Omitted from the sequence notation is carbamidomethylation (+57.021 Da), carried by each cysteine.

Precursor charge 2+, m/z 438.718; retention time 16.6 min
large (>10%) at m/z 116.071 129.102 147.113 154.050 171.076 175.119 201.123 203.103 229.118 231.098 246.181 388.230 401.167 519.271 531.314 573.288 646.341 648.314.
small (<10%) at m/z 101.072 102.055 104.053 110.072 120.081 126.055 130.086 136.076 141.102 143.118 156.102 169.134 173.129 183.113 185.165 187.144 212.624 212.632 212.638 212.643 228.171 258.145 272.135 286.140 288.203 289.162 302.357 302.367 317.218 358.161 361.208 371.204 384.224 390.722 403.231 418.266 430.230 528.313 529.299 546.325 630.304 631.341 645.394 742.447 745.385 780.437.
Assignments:
  175.119 y1 +R
  289.162 y2 +N
  388.230 y3 +V
  519.271 y4 +M
  648.314 y5 +E
  229.118 b2 +DI
  358.161 b3 +E
  272.135 y2-NH3
  371.204 y3-NH3
  630.304 y5-H2O
  201.123 a2
  102.055 imm E
  104.053 imm M
Leading candidate: DIEMVNR
Conf.: near certain
Mods: none
Formula: C35H61N11O13S
Share of listed intensity explained: 36%
Bonds covered: 5 of 6
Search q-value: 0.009
Precursor neutral mass: 875.421 Da
Stretches of unproven order: D1-I2

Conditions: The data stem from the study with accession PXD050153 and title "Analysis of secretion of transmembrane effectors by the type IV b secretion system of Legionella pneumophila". Sample species: Legionella pneumophila. The protease used was trypsin. The peptide ions were fragmented by HCD; the mass spectrometer was Q Exactive.